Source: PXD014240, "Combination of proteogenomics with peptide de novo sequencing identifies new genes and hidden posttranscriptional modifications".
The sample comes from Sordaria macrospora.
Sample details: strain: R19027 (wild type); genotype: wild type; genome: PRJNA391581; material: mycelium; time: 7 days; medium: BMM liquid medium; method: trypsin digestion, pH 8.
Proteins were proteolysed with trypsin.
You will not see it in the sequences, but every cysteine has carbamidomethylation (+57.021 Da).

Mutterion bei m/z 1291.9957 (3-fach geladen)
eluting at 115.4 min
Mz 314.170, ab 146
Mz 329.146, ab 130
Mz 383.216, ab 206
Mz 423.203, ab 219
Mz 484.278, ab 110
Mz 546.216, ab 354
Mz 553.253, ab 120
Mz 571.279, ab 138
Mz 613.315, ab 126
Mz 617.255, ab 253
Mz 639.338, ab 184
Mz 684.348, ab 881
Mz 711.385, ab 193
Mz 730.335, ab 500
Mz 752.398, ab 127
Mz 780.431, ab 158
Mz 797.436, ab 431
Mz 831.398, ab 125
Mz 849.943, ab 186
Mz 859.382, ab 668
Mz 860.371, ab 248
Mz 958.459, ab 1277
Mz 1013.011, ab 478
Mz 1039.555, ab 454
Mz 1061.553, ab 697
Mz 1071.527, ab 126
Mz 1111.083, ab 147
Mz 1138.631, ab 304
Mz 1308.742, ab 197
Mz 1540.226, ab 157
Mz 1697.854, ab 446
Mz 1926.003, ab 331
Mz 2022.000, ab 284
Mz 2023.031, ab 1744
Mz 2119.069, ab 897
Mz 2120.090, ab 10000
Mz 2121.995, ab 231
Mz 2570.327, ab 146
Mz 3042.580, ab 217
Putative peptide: LLEAGEALPDGFEALEVPPPMPYEAVVSQIQSIAHR
Estimated probability: 90%
Other candidates: none
Molecular formula: C175H273N43O54S
Calculated mass: 3872.9659 Da
Matched intensity: 68%
Bond coverage: 12 of 35
Protein: Non-repetitive nucleoporin (SMACR_01145, A0A8S8ZP08)
Identified fragments: y3 (383.22); y6 (711.39); y9 (1039.56); y10 (1138.63); y12 (1308.74); y17 (1926.00); y18 (2023.03); y19 (2120.09); b5 (484.28); b6 (613.32); b7 (684.35); b8 (797.44); internal LEA (314.17); internal AGEA (329.15); internal PPPM (423.20); internal PDGFE (546.22); internal PDGFEA (617.26)